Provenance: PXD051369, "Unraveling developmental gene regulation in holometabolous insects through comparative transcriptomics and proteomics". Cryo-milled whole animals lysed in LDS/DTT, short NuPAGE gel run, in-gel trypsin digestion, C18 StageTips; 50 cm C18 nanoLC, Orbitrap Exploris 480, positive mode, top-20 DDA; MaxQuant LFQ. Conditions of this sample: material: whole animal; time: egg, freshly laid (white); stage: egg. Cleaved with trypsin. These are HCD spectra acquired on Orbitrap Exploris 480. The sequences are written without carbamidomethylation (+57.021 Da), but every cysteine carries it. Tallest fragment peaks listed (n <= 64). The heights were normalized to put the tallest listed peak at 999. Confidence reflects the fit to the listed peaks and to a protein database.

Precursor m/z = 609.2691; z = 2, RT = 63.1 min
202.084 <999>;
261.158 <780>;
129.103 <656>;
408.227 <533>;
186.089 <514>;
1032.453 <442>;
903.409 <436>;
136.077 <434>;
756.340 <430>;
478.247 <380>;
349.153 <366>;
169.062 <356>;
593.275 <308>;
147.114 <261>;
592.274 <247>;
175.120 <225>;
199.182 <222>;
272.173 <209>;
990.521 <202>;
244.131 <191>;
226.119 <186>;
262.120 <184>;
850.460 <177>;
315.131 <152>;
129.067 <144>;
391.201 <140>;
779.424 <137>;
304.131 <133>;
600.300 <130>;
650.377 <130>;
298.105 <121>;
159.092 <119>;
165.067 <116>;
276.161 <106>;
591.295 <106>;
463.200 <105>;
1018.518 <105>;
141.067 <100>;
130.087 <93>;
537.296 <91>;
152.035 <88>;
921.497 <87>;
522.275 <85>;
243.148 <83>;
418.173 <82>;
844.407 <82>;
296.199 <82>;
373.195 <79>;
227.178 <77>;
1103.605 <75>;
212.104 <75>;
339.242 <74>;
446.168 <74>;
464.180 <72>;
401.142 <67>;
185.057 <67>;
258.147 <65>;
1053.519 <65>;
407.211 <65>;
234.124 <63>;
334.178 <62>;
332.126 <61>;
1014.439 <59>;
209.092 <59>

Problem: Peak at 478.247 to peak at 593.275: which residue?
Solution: The gap comes to 115.028. The residue that fits is aspartate (D), residue mass 115.027.

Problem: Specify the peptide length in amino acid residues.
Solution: It has 10 residues.

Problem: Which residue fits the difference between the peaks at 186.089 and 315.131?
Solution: The two peaks differ by 129.042; this matches glutamate (E), residue mass 129.043.

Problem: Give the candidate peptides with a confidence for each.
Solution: GQEFYDAMTR - 99%

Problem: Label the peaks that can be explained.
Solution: 175.12 y1, 407.21 y3, 478.25 y4, 593.28 y5, 756.34 y6, 903.41 y7, 1032.45 y8, 186.09 b2, 315.13 b3, 1014.44 y8-H2O, 169.06 b2-NH3, 298.11 b3-NH3, 136.08 imm Y

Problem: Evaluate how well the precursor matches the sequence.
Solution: The calculated m/z comes out at 609.2664, for an error of +4.4 ppm.

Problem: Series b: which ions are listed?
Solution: b2 and b3.

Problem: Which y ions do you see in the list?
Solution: y1, y3, y4, y5, y6, y7 and y8.